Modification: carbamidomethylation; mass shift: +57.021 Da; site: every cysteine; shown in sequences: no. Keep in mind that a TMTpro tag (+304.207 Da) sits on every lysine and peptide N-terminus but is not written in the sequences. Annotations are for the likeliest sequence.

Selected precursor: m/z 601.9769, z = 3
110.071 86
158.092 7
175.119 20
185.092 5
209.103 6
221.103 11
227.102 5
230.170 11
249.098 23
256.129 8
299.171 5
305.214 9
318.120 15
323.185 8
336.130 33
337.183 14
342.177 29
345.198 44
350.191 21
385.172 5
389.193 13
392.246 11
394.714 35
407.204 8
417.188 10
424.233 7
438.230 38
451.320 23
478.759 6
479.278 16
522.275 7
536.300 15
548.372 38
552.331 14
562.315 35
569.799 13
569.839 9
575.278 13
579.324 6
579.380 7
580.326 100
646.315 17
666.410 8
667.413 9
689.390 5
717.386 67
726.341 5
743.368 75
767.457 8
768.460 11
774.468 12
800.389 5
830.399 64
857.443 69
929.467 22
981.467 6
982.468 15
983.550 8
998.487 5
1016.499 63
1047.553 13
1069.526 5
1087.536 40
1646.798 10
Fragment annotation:
175.119 y1
575.278 y5
646.315 y6
743.368 y7
830.399 y8
929.467 y9
1016.499 y10
1087.536 y11
392.246 b1
479.278 b2
580.326 b3
717.386 b4
394.714 b5++
438.230 b6++
158.092 y1-NH3
342.177 y3-NH3
726.341 y7-NH3
998.487 y10-H2O
1069.526 y11-H2O
562.315 b3-H2O
350.191 b4-H2O++
857.443 b6-H2O
478.759 b7-H2O++
522.275 b8-H2O++
552.331 a3
689.390 a4
185.092 int SP
209.103 int HA
227.102 int EP
256.129 int SPA
385.172 int PASE
110.071 imm. H
305.214 tag ion
Ranking:
#1 SSTHASVSPASEPSR [confident]
Modifications: only the fixed ones | Molecular formula: C68[13C]7H123N21[15N]2O28 | Source protein: Zinc finger CCCH-type antiviral protein 1 (Zc3hav1, Q3UPF5) | Residues: 557-571 | Taxon: Mus musculus | Measured neutral mass: 1802.909 Da | Stretches of unproven order: S11-S14

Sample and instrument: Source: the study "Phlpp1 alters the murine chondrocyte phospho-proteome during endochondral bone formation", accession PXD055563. Material from Mus musculus was analysed. Recorded for this sample: material: chondrocytes; extract: total protein (unenriched); fraction: 04. Digestion protease: trypsin. Acquisition was done on Orbitrap Fusion Lumos.